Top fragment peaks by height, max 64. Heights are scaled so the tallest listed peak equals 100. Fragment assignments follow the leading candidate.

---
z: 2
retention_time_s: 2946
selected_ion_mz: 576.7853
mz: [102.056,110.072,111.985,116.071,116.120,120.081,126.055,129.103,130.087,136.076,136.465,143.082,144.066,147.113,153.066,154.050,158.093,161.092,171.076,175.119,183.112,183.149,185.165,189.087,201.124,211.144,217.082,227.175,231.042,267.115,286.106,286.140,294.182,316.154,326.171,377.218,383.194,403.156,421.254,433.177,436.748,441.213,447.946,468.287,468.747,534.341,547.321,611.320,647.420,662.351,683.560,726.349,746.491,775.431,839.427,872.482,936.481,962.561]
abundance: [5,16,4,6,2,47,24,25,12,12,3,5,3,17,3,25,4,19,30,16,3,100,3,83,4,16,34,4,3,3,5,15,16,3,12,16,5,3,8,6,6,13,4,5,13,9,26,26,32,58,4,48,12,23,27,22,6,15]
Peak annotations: 189.087 is a2; 662.351 is y6-CH4SO; 726.349 is y6; 120.081 is imm(F); 217.082 is b2; 839.427 is y7; 547.321 is y5-CH4SO; 611.320 is y5; 129.103 is y1-H2O; 775.431 is y7-CH4SO; 872.482 is y8-CH4SO; 147.113 is y1; 377.218 is y3-CH4SO; 294.182 is y2; 286.140 is a3; 441.213 is y3; 468.747 is y8 2+; 130.087 is y1-NH3; 326.171 is PID internal; 433.177 is DGLM[Oxidation] internal; 936.481 is y8; 436.748 is y8-CH4SO 2+; 102.056 is imm(E); 383.194 is PIDG internal
Interpretation: SEPIDGLM[Oxidation]FK - 99%
Formula: C51H81N11O17S | Monoisotopic mass: 1151.5533 Da | Error: +2.4 ppm | Bond coverage: 7 of 9 | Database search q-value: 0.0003 | From protein: Major outer sheath protein (TPE_2758, S5ZXI9) | Location: 298-307 | Order not shown by the fragments: S1-E2, G6-L7
Probable co-eluting peptide: TSSEVLIFVR, 2+, precursor 575.83. Ions: 175.119 is y1; 421.254 is y3; 534.341 is y4; 647.420 is y5; 746.491 is y6; 962.561 is y8

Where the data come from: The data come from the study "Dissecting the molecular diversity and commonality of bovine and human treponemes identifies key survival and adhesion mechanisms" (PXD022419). Protease for the digest: trypsin. The mass spectrometer was Q Exactive.